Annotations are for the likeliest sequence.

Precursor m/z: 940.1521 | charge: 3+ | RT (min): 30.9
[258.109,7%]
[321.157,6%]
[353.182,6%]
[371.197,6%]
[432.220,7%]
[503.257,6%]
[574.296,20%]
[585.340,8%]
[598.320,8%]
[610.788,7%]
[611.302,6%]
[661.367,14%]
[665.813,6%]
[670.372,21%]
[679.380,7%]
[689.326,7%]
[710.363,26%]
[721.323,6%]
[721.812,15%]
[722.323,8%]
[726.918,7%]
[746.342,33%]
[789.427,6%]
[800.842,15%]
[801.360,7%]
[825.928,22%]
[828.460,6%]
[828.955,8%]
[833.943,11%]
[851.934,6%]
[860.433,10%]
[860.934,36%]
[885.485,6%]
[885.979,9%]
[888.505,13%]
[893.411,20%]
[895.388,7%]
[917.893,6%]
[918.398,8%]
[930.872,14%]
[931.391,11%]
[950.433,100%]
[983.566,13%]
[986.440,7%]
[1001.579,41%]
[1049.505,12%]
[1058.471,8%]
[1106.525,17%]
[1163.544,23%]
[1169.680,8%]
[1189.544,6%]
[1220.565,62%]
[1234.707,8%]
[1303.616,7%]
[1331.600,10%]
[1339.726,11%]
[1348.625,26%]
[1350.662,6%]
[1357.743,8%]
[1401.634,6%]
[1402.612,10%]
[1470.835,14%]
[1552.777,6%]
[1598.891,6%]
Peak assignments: y3 +QER (432.220); y4 +A (503.257); y5 +A (574.296); y6 +D (689.326); y7 +G (746.342); y8 +F (893.411); y9 +G (950.433); y10 +V (1049.505); y11 +G (1106.525); y12 +G (1163.544); y13 +G (1220.565); y13 2+ (610.788); y14 +Q (1348.625); b2 +EQ (258.109); b3 +L (371.197); b7 (789.427); b8 +V (888.505); b9 +L (1001.579); b11 +PA (1169.680); b11 2+ (585.340); b13 +ST (1357.743); b13 2+ (679.380); b14 +L (1470.835); b15 +Q (1598.891); b16 2+ +G (828.460); b18 2+ +GG (885.485); y14-NH3 (1331.600); y14-H2O 2+ (665.813); b3-H2O (353.182); b9-H2O (983.566); b13-H2O (1339.726); b13-H2O 2+ (670.372); b14-H2O 2+ (726.918); int(PASTLQ) (598.320); b16 2+ M+1 (828.955); b18 2+ M+1 (885.979)
Best match: EQLAPHLVLPASTLQGGGVGFGDAAQER (secure)
Mods: none
Calculated mass: 2817.4410 Da
Precursor mass error: -2.3 ppm
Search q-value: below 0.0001
From protein: Zinc ribbon domain-containing protein (MXAN_1984, Q1DAV4)
Location: 234-261
Neutral mass: 2817.434 Da
Order taken from the database: E1-Q2, A4-L7, P10-A11, S12-T13, Q26-R28

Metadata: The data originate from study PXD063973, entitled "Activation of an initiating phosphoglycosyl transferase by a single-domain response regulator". This sample is of Myxococcus xanthus DK 1622 origin. Protein digestion was performed with trypsin. MS instrument: Orbitrap Exploris 480 | fragmentation: HCD.